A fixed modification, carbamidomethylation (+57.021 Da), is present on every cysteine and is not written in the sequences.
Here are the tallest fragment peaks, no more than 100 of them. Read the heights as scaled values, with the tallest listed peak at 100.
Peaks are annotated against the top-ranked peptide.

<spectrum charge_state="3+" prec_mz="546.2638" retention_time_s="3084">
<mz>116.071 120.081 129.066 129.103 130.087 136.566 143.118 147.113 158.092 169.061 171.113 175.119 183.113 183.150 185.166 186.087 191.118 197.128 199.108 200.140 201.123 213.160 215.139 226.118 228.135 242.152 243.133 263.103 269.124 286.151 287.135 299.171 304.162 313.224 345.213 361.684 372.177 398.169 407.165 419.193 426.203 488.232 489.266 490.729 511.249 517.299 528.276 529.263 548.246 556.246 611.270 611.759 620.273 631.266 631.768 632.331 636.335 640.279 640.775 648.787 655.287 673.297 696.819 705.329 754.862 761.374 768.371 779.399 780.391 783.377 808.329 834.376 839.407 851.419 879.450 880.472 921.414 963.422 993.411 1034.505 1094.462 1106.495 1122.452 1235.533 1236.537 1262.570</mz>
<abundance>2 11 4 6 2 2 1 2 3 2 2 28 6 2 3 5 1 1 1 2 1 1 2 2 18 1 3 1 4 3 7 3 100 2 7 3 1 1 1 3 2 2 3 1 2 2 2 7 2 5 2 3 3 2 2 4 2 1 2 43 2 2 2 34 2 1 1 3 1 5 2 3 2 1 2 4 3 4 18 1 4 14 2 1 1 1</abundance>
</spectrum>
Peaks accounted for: {"y1": 175.119, "y2": 304.162, "y3": 419.193, "y5²⁺": 361.684, "y6²⁺": 426.203, "y7²⁺": 490.729, "y8²⁺": 556.246, "y9²⁺": 620.273, "y10²⁺": 648.787, "y11²⁺": 705.329, "y12²⁺": 754.862, "y13²⁺": 783.377, "b2": 129.066, "b3": 228.135, "y1-NH3": 158.092, "y2-H2O": 286.151, "y2-NH3": 287.135, "y6-NH3": 834.376, "y7-NH3": 963.422, "y8-NH3": 1094.462, "y9-H2O²⁺": 611.270, "y9-NH3²⁺": 611.759, "y10-NH3²⁺": 640.279, "y11-NH3²⁺": 696.819, "b8-H2O": 768.371, "a3": 200.140, "int. LG-CO": 143.118, "int. LG": 171.113, "int. VL-CO": 185.166, "int. GQ": 186.087, "int. VL": 213.160, "int. LGQ": 299.171, "int. EFRD": 548.246, "immonium F": 120.081, "y10-NH3²⁺ iso1": 640.775}
Suggested sequence: AGVLGQMEEFRDER - secure
Formula: C68H109N21O24S | Monoisotopic mass: 1635.7675 Da | Explained intensity: 69% | Bond coverage: 12 of 13 | Stretches of unproven order: F10-R11

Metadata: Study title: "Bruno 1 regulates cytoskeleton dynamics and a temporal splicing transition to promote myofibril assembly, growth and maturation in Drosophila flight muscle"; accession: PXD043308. Origin (species): Drosophila melanogaster. Sample conditions: material: flight muscle. Digestion was done with trypsin. Fragmentation was carried out by HCD, with Q Exactive HF as the instrument.